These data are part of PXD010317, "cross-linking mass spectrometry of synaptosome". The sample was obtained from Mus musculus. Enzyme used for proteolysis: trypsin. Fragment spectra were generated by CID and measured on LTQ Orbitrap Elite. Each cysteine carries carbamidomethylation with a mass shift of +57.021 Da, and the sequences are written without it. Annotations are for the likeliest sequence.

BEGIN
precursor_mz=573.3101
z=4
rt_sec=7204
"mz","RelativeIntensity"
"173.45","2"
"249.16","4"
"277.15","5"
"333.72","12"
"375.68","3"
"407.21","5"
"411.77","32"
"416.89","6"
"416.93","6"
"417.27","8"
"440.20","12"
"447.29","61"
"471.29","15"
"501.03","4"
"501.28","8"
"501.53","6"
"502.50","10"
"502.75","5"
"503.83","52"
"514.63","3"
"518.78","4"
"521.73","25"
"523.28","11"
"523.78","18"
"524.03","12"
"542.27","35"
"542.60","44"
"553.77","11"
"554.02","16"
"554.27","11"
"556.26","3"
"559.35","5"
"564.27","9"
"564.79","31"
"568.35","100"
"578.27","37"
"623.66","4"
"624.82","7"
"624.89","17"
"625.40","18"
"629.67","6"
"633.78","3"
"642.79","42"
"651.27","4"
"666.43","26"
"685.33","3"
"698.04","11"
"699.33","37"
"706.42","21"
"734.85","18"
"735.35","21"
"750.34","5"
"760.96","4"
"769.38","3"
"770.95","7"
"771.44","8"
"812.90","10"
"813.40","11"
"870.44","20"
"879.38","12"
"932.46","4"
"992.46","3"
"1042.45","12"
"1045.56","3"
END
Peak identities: 666.43 y6, 333.72 y6^2, 411.77 y7^2 +R, 447.29 y8^2 +A, 503.83 y9^2 +I, 568.35 y10^2 +E, 624.89 y11^2 +L, 416.93 y11^3, 706.42 y12^2 +Y, 471.29 y12^3, 770.95 y13^2 +E, 651.27 b5, 750.34 b6 +V, 375.68 b6^2, 879.38 b7 +E, 440.20 b7^2, 1042.45 b8 +Y, 521.73 b8^2, 578.27 b9^2 +L, 642.79 b10^2 +E, 699.33 b11^2 +I, 734.85 b12^2 +A, 812.90 b13^2 +R, 542.27 b13^3, 559.35 y10-H2O^2, 633.78 b10-H2O^2, 407.21 a3, 249.16 YL-CO internal, 277.15 YL internal, 417.27 y11^3 isotope, 542.60 b13^3 isotope, 735.35 b12^2 isotope, 771.44 y13^2 isotope, 813.40 b13^2 isotope
Candidate peptides:
1. YRDTDVEYLEIARPPLALR [0.99]
Molecular formula: C103H164N28O31
Calculated mass: 2289.2117 Da
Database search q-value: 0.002
From protein: Leucine-rich glioma-inactivated protein 1 (Lgi1, Q9JIA1)
Measured neutral mass: 2289.211 Da
Cleavage: one end was not made by the enzyme